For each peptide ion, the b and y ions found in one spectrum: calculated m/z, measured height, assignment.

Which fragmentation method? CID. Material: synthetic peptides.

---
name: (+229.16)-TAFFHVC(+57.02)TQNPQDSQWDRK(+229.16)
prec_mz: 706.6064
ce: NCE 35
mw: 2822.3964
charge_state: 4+
peak_list:
  - mz: 266.69
    intensity: 1100
    assignment: "y2^2"
  - mz: 331.22
    intensity: 100
    assignment: "b1"
  - mz: 376.28
    intensity: 700
    assignment: "y1"
  - mz: 402.26
    intensity: 400
    assignment: "b2"
  - mz: 417.25
    intensity: 6401
    assignment: "y4^2"
  - mz: 463.58
    intensity: 400
    assignment: "y9^3"
  - mz: 466.76
    intensity: 2300
    assignment: "b6^2"
  - mz: 481.27
    intensity: 100
    assignment: "y5^2"
  - mz: 501.59
    intensity: 500
    assignment: "y10^3"
  - mz: 524.79
    intensity: 6699
    assignment: "y6^2"
  - mz: 532.38
    intensity: 1801
    assignment: "y2"
  - mz: 544.28
    intensity: 100
    assignment: "y11^3"
  - mz: 546.78
    intensity: 1500
    assignment: "b7^2"
  - mz: 549.32
    intensity: 1801
    assignment: "b3"
  - mz: 582.30
    intensity: 500
    assignment: "y7^2"
  - mz: 597.30
    intensity: 500
    assignment: "b8^2"
  - mz: 631.30
    intensity: 300
    assignment: "y13^3"
  - mz: 646.33
    intensity: 500
    assignment: "y8^2"
  - mz: 647.40
    intensity: 400
    assignment: "y3"
  - mz: 661.33
    intensity: 1400
    assignment: "b9^2"
  - mz: 664.32
    intensity: 700
    assignment: "y14^3"
  - mz: 694.86
    intensity: 4800
    assignment: "y9^2"
  - mz: 696.39
    intensity: 6299
    assignment: "b4"
  - mz: 710.01
    intensity: 200
    assignment: "y15^3"
  - mz: 718.35
    intensity: 1700
    assignment: "b10^2"
  - mz: 751.88
    intensity: 3899
    assignment: "y10^2"
  - mz: 759.03
    intensity: 200
    assignment: "y16^3"
  - mz: 766.88
    intensity: 200
    assignment: "b11^2"
  - mz: 808.06
    intensity: 1801
    assignment: "y17^3"
  - mz: 815.91
    intensity: 2000
    assignment: "y11^2"
  - mz: 816.72
    intensity: 800
    assignment: "b18^3"
  - mz: 830.91
    intensity: 200
    assignment: "b12^2"
  - mz: 833.45
    intensity: 2800
    assignment: "b5"
  - mz: 866.43
    intensity: 5298
    assignment: "y12^2"
  - mz: 888.42
    intensity: 2300
    assignment: "b13^2"
  - mz: 931.94
    intensity: 100
    assignment: "b14^2"
  - mz: 932.52
    intensity: 900
    assignment: "b6"
  - mz: 946.45
    intensity: 10000
    assignment: "y13^2"
  - mz: 995.98
    intensity: 4099
    assignment: "y14^2"
  - mz: 1048.57
    intensity: 800
    assignment: "y6"
  - mz: 1064.51
    intensity: 200
    assignment: "y15^2"
  - mz: 1092.55
    intensity: 200
    assignment: "b7"
  - mz: 1138.05
    intensity: 100
    assignment: "y16^2"
  - mz: 1146.52
    intensity: 700
    assignment: "b17^2"
  - mz: 1388.71
    intensity: 200
    assignment: "y9"
  - mz: 1435.70
    intensity: 200
    assignment: "b10"

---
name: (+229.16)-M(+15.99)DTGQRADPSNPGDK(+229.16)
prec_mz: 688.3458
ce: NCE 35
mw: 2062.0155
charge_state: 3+
peak_list:
  - mz: 323.19
    intensity: 100
    assignment: "y4^2"
  - mz: 376.28
    intensity: 1300
    assignment: "y1"
  - mz: 377.21
    intensity: 200
    assignment: "b1"
  - mz: 472.26
    intensity: 100
    assignment: "y7^2"
  - mz: 492.23
    intensity: 700
    assignment: "b2"
  - mz: 560.77
    intensity: 10000
    assignment: "b8^2"
  - mz: 643.34
    intensity: 100
    assignment: "y10^2"
  - mz: 645.38
    intensity: 800
    assignment: "y4"
  - mz: 652.81
    intensity: 200
    assignment: "b10^2"
  - mz: 709.83
    intensity: 400
    assignment: "b11^2"
  - mz: 735.88
    intensity: 200
    assignment: "y12^2"
  - mz: 759.42
    intensity: 200
    assignment: "y5"
  - mz: 778.36
    intensity: 100
    assignment: "b5"
  - mz: 786.40
    intensity: 1300
    assignment: "y13^2"
  - mz: 786.87
    intensity: 1000
    assignment: "b13^2"
  - mz: 843.92
    intensity: 900
    assignment: "y14^2"
  - mz: 943.50
    intensity: 5498
    assignment: "y7"
  - mz: 1120.53
    intensity: 100
    assignment: "b8"

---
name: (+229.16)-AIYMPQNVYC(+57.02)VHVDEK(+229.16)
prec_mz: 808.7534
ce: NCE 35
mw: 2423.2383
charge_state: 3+
peak_list:
  - mz: 301.21
    intensity: 700
    assignment: "b1"
  - mz: 376.28
    intensity: 1899
    assignment: "y1"
  - mz: 414.29
    intensity: 1000
    assignment: "b2"
  - mz: 428.74
    intensity: 2300
    assignment: "y5^2"
  - mz: 478.27
    intensity: 300
    assignment: "y6^2"
  - mz: 505.32
    intensity: 4399
    assignment: "y2"
  - mz: 558.29
    intensity: 1100
    assignment: "y7^2"
  - mz: 577.35
    intensity: 2400
    assignment: "b3"
  - mz: 620.35
    intensity: 7598
    assignment: "y3"
  - mz: 639.82
    intensity: 1899
    assignment: "y8^2"
  - mz: 689.36
    intensity: 700
    assignment: "y9^2"
  - mz: 708.40
    intensity: 10000
    assignment: "b4"
  - mz: 719.41
    intensity: 6201
    assignment: "y4"
  - mz: 746.38
    intensity: 1000
    assignment: "y10^2"
  - mz: 853.42
    intensity: 7100
    assignment: "b12^2"
  - mz: 856.47
    intensity: 6802
    assignment: "y5"
  - mz: 858.93
    intensity: 2400
    assignment: "y12^2"
  - mz: 902.96
    intensity: 4600
    assignment: "b13^2"
  - mz: 924.45
    intensity: 900
    assignment: "y13^2"
  - mz: 933.51
    intensity: 1600
    assignment: "b6"
  - mz: 955.54
    intensity: 2000
    assignment: "y6"
  - mz: 960.47
    intensity: 2800
    assignment: "b14^2"
  - mz: 1005.98
    intensity: 1300
    assignment: "y14^2"
  - mz: 1024.99
    intensity: 1400
    assignment: "b15^2"
  - mz: 1047.55
    intensity: 1700
    assignment: "b7"
  - mz: 1062.53
    intensity: 700
    assignment: "y15^2"
  - mz: 1115.57
    intensity: 2000
    assignment: "y7"
  - mz: 1146.62
    intensity: 2500
    assignment: "b8"
  - mz: 1278.64
    intensity: 2000
    assignment: "y8"
  - mz: 1309.68
    intensity: 1000
    assignment: "b9"
  - mz: 1377.70
    intensity: 200
    assignment: "y9"
  - mz: 1469.71
    intensity: 600
    assignment: "b10"
  - mz: 1491.75
    intensity: 100
    assignment: "y10"
  - mz: 1568.78
    intensity: 1500
    assignment: "b11"
  - mz: 1716.86
    intensity: 100
    assignment: "y12"

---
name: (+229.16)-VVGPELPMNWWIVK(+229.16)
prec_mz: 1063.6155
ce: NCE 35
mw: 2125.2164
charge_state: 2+
peak_list:
  - mz: 329.24
    intensity: 1801
    assignment: "b1"
  - mz: 376.28
    intensity: 2300
    assignment: "y1"
  - mz: 428.31
    intensity: 2400
    assignment: "b2"
  - mz: 475.34
    intensity: 2300
    assignment: "y2"
  - mz: 485.33
    intensity: 2000
    assignment: "b3"
  - mz: 582.38
    intensity: 100
    assignment: "b4"
  - mz: 588.43
    intensity: 1700
    assignment: "y3"
  - mz: 651.87
    intensity: 200
    assignment: "y8^2"
  - mz: 708.41
    intensity: 200
    assignment: "y9^2"
  - mz: 711.42
    intensity: 5498
    assignment: "b5"
  - mz: 774.51
    intensity: 2100
    assignment: "y4"
  - mz: 821.45
    intensity: 300
    assignment: "y11^2"
  - mz: 824.51
    intensity: 6602
    assignment: "b6"
  - mz: 849.97
    intensity: 100
    assignment: "y12^2"
  - mz: 899.50
    intensity: 500
    assignment: "y13^2"
  - mz: 921.56
    intensity: 300
    assignment: "b7"
  - mz: 960.59
    intensity: 1300
    assignment: "y5"
  - mz: 1052.60
    intensity: 400
    assignment: "b8"
  - mz: 1074.63
    intensity: 600
    assignment: "y6"
  - mz: 1166.64
    intensity: 1500
    assignment: "b9"
  - mz: 1205.67
    intensity: 400
    assignment: "y7"
  - mz: 1302.72
    intensity: 10000
    assignment: "y8"
  - mz: 1352.72
    intensity: 1500
    assignment: "b10"
  - mz: 1415.81
    intensity: 2100
    assignment: "y9"
  - mz: 1538.80
    intensity: 1000
    assignment: "b11"
  - mz: 1544.85
    intensity: 200
    assignment: "y10"
  - mz: 1641.90
    intensity: 2200
    assignment: "y11"
  - mz: 1651.89
    intensity: 1300
    assignment: "b12"
  - mz: 1698.92
    intensity: 3000
    assignment: "y12"
  - mz: 1750.96
    intensity: 1400
    assignment: "b13"
  - mz: 1797.99
    intensity: 1899
    assignment: "y13"